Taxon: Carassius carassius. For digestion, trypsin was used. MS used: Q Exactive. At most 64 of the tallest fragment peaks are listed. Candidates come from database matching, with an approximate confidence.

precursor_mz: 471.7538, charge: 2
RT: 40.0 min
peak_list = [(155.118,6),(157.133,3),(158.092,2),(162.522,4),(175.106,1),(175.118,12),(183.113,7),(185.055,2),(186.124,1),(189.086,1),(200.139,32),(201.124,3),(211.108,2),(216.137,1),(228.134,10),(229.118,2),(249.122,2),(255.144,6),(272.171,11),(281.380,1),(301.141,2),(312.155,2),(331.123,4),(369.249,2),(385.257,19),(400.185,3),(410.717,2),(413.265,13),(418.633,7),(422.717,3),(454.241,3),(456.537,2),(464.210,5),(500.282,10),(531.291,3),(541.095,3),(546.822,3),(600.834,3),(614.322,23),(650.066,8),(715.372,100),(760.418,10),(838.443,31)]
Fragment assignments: 175.118 -> y1 +R; 272.171 -> y2 +P; 385.257 -> y3 +I; 500.282 -> y4 +D; 614.322 -> y5 +N; 715.372 -> y6 +T; 228.134 -> b2 +NL; 158.092 -> y1-NH3; 255.144 -> y2-NH3; 211.108 -> b2-NH3; 312.155 -> b3-NH3; 200.139 -> a2; 201.124 -> internal DI-CO; 229.118 -> internal DI; 331.123 -> internal TND
Call: NLTNDIPR
Estimated probability: 99%
Runners-up: -
Mods: none
Theoretical neutral mass: 941.4930 Da
Precursor error: +0.0 ppm
Bonds covered: 6 of 7